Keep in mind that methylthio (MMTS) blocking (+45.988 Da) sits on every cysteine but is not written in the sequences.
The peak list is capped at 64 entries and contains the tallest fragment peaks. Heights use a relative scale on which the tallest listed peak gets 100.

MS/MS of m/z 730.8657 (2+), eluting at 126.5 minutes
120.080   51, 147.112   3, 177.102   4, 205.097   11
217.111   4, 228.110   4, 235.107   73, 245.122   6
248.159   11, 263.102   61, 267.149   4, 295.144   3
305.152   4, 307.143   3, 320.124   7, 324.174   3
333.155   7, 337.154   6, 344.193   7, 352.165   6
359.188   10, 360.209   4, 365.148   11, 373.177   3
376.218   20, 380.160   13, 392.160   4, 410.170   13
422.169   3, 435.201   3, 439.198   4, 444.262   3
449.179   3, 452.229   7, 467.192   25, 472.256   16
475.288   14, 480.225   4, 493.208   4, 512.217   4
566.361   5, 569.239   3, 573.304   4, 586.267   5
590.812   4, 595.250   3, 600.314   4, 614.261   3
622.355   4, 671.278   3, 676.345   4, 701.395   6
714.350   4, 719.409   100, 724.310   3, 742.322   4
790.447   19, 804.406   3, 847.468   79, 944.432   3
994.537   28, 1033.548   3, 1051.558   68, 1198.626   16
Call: DFFGFGAPFVQTK (almost certain)
PTMs: none
Elemental formula: C72H97N15O18
Monoisotopic mass: 1459.7136 Da
Explained intensity: 85%
Bonds covered: 11 of 12
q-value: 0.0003
Observed mass: 1459.717 Da
Residues the ladder does not order: D1-F2
Explained peaks: 120.080 immonium F, 147.112 y1, 177.102 int(FG-CO), 205.097 int(FG), 235.107 a2, 248.159 y2, 263.102 b2, 267.149 int(FF-CO), 295.144 int(FF), 333.155 int(GFGA), 352.165 int(FFG), 359.188 y3-NH3, 360.209 y6²⁺, 376.218 y3, 392.160 b3-H2O, 410.170 b3, 439.198 a4, 449.179 b4-H2O, 467.192 b4, 472.256 int(PFVQ), 475.288 y4, 573.304 int(PFVQT), 586.267 a5, 590.812 y11-H2O²⁺, 614.261 b5, 622.355 y5, 671.278 b6, 701.395 y6-H2O, 719.409 y6, 724.310 b7-H2O, 742.322 b7, 790.447 y7, 847.468 y8, 994.537 y9, 1033.548 y10-H2O, 1051.558 y10, 1198.626 y11

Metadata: The peptides result from digestion with trypsin. The instrument was LTQ Orbitrap Elite.